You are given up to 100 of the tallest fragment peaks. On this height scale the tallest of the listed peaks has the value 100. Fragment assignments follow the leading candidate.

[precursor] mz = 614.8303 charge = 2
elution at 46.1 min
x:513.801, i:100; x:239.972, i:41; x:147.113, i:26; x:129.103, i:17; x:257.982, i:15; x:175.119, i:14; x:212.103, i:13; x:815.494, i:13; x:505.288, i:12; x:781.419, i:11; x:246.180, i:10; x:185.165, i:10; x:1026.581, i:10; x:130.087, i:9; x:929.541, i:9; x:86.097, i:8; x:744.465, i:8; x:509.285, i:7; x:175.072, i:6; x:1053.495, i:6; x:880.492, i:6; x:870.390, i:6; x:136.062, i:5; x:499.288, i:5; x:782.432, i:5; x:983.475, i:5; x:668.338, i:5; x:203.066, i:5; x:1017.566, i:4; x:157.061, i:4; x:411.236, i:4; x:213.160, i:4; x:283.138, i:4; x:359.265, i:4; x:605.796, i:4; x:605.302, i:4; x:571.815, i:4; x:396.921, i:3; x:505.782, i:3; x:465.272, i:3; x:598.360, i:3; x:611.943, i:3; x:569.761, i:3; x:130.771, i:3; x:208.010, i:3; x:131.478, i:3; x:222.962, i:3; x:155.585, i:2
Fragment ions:
y10^2: 513.801
y1: 147.113
y1-H2O: 129.103
PN internal: 212.103
y8: 815.494
y10-NH3^2: 505.288
y2: 246.180
LV-CO internal: 185.165
y10: 1026.581
y1-NH3: 130.087
y9: 929.541
immonium L/I: 86.097
y7: 744.465
a2: 175.072
b9: 870.390
b10: 983.475
b2: 203.066
PNAK internal: 411.236
LV internal: 213.160
PNA internal: 283.138
y3: 359.265
y9^2: 465.272
y6-H2O: 598.360
Top candidate: SDPNAKDAALVK 99%
Modified residues: none
Chemical formula: C52H89N15O19
Calculated mass: 1227.6459 Da
Precursor error: +0.1 ppm
Bonds covered: 7 of 11

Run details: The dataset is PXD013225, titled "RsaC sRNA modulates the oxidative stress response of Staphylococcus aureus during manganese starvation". Sample organism: Staphylococcus aureus. Sample details: material: cytoplasmic proteins; method: label-free nanoLC-MS/MS. Enzymatic digestion was performed using trypsin.